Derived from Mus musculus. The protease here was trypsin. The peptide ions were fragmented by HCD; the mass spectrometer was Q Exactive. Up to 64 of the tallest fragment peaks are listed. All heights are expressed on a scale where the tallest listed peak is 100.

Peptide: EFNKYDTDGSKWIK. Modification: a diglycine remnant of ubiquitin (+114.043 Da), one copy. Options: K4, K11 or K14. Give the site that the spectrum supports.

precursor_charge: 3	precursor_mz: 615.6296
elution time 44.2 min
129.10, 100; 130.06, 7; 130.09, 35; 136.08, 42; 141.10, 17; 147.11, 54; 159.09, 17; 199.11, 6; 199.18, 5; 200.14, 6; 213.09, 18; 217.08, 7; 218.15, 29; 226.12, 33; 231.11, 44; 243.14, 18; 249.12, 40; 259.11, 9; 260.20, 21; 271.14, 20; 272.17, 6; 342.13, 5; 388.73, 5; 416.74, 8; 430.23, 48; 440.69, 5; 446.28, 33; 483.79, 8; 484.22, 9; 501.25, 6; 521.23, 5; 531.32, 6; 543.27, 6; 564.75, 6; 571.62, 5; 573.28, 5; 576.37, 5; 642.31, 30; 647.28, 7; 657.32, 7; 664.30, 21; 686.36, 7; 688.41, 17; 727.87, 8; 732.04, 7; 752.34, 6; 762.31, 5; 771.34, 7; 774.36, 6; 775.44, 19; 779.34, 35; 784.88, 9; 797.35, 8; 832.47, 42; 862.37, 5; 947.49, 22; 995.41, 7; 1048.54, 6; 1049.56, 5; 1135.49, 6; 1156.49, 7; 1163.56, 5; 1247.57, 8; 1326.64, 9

y1 at 147.11, y2 at 260.20 and y3 at 446.28 can be matched with the modification on K11, but not with it on K14. The signal assigned to y5 at 775.44, y6 at 832.47 and y7 at 947.49 is compatible with K11 and not with K4. The modified site is K11, giving EFNKYDTDGSK(gg)WIK.

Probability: 99%
Peak labels: 129.10 is y1-18; 130.09 is y1-17; 136.08 is imm. Y; 147.11 is y1; 159.09 is imm. W; 217.08 is internal DT; 243.14 is internal NK; 249.12 is a2; 259.11 is b2-18; 260.20 is y2; 416.74 is y6^2; 440.69 is b7-18^2; 446.28 is y3; 501.25 is b4-18; 573.28 is y9-18^2; 664.30 is b5-18; 688.41 is y4; 727.87 is y11^2; 775.44 is y5; 779.34 is b6-18; 784.88 is y12^2; 797.35 is b6; 832.47 is y6; 947.49 is y7; 995.41 is b8-18; 1048.54 is y8; 1163.56 is y9; 1326.64 is y10